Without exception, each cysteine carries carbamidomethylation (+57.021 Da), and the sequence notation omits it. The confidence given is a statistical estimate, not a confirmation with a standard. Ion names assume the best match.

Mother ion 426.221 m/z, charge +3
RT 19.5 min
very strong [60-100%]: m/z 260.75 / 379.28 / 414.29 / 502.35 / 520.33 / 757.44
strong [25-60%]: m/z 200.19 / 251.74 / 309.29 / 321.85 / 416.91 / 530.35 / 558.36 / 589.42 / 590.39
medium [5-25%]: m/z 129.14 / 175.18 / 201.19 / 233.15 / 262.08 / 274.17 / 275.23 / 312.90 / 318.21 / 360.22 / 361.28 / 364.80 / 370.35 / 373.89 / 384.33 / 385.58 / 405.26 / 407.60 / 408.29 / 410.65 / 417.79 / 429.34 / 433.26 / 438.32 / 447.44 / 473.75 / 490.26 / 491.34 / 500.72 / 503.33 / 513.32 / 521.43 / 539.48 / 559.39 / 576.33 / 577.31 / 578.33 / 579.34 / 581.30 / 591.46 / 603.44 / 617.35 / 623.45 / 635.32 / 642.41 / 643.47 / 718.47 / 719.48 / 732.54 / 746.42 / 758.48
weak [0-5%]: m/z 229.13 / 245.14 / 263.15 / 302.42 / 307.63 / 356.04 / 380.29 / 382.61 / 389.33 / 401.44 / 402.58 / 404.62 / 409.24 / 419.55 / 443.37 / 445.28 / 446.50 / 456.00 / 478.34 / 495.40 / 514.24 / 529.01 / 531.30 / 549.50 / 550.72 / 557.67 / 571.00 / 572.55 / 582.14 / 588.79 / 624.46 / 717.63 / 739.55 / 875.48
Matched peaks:
mz,ion
260.75,y4^2
379.28,b7^2
502.35,y4-H2O
757.44,b7
520.33,y4
321.85,b6^2
309.29,y5-H2O^2
200.19,b2
642.41,b6
617.35,y5-H2O
513.32,b5
539.48,y9^2
373.89,y6-H2O^2
384.33,b4
405.26,y3-H2O
521.43,y4 isotope
312.90,b6-H2O^2
635.32,y5
318.21,y5^2
438.32,y7-H2O^2
370.35,b7-H2O^2
758.48,b7 isotope
175.18,y1
603.44,y10^2
643.47,b6 isotope
514.24,b5 isotope
Call: AKLAEEDPTFR
ID confidence: 99%
Modified residues: none; Molecular formula: C56H89N15O19; Monoisotopic mass: 1275.6459 Da; Bonds covered: 7 of 10; Protein's organism: Bacillus subtilis; Observed mass: 1275.641 Da; Residues whose order the peaks leave open: L3-A4, P8-F10

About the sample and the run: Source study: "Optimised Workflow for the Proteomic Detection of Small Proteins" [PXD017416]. The sample comes from Bacillus subtilis subsp. subtilis str. 168. Sample details: strain: 168 trp+; material: cells (intracellular proteins); extract: Arg-C digest; method: LTQ Orbitrap Elite, CID. Spectra were acquired by CID fragmentation. Fragments were measured at unit resolution, so match them within 0.5 m/z.